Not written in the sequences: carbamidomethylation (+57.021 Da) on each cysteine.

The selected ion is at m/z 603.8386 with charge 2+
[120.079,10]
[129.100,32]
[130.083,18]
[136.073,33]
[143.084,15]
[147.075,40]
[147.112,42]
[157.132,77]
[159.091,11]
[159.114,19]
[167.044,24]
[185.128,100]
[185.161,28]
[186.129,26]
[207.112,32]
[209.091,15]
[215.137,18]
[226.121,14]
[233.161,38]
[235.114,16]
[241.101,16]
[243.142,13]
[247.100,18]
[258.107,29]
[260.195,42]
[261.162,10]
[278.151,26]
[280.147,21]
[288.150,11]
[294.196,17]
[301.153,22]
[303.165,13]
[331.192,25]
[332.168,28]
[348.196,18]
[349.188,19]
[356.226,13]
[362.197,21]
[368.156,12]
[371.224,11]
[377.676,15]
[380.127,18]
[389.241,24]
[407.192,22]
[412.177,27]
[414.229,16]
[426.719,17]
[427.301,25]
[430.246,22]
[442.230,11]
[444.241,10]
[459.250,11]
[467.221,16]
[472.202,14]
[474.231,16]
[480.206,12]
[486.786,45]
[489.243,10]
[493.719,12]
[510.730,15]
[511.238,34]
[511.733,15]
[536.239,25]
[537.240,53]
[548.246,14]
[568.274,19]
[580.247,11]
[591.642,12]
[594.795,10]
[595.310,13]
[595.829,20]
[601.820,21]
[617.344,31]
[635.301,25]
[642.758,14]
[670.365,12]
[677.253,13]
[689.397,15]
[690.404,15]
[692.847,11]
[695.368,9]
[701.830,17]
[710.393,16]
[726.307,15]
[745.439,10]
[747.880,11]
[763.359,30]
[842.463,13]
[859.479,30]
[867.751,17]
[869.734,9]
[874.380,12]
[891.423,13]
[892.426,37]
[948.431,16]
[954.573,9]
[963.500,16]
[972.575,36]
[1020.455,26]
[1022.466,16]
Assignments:
- y1, 147.11
- y2, 260.20
- y3, 389.24
- y5, 617.34
- y6, 745.44
- y7, 859.48
- y7²⁺, 430.25
- y8, 972.58
- y8²⁺, 486.79
- b3, 348.20
- b6, 689.40
- y1-H2O, 129.10
- y3-H2O, 371.22
- y7-NH3, 842.46
- y8-H2O, 954.57
- a2, 207.11
- Y immonium, 136.07
Plausible peptides:
1. AYINKVEELK, probability 99%
Mods: none
Formula: C55H91N13O17
Monoisotopic mass: 1205.6656 Da
Mass error: -2.4 ppm
From protein: Acyl-CoA-binding protein (DBI, P07108)
Location: 73-82
Observed mass: 1205.663 Da
Order not fixed by the main ion series: A1-Y2
Likely also present: ALEQQVEEMK (2+), giving b2 185.13, y2 278.15, y3 407.19, b4 442.23, y4 536.24, y5 635.30, y6 763.36, y7 891.42

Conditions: Sample: Homo sapiens. Conditions of this sample: strain: HepaRG; material: differentiated HepaRG cells; genotype: vector control. The protein sample was treated with trypsin for digestion. The mass spectrometer used for acquisition was 6550 iFunnel Q-TOF LC/MS.